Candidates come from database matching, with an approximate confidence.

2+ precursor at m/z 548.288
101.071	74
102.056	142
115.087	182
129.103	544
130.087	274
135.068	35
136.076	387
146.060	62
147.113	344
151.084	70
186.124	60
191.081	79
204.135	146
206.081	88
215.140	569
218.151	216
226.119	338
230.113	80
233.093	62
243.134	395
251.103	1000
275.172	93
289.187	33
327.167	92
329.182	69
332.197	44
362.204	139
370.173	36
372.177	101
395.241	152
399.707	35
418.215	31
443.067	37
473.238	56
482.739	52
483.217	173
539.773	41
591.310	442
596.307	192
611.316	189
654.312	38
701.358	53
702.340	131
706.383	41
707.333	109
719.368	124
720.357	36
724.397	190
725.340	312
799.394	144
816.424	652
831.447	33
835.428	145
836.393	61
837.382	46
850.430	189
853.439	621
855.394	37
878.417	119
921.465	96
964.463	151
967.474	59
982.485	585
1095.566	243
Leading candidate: LEELKNEAK plus a sodium ion in place of a proton (+21.982 Da), site not determined - high, 90%
Neutral mass: 1094.561 Da
Assigned peaks:
immonium E 102.056
y1-H2O+ 129.103
y1-NH3+ 130.087
y1+ 147.113
a2+ 215.140
y2+ 218.151
b2+ 243.134
b3+ 372.177
y7-H2O++ 418.215
y8-H2O++ 482.739
y4+ 483.217
p-NH3++ 539.773
y5+ 611.316
y6-H2O+ 706.383
y6+ 724.397
y7-H2O+ 835.428
a7+ 850.430
y7+ 853.439
b7+ 878.417
y8-H2O+ 964.463
y8+ 982.485
p+ 1095.566

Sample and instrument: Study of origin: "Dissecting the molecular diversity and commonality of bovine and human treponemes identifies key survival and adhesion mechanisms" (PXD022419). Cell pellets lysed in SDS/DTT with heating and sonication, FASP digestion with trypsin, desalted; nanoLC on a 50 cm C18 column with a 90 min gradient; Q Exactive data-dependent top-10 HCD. Conditions of this sample: material: cell pellet. The proteins were cleaved with trypsin. Source instrument: Q Exactive.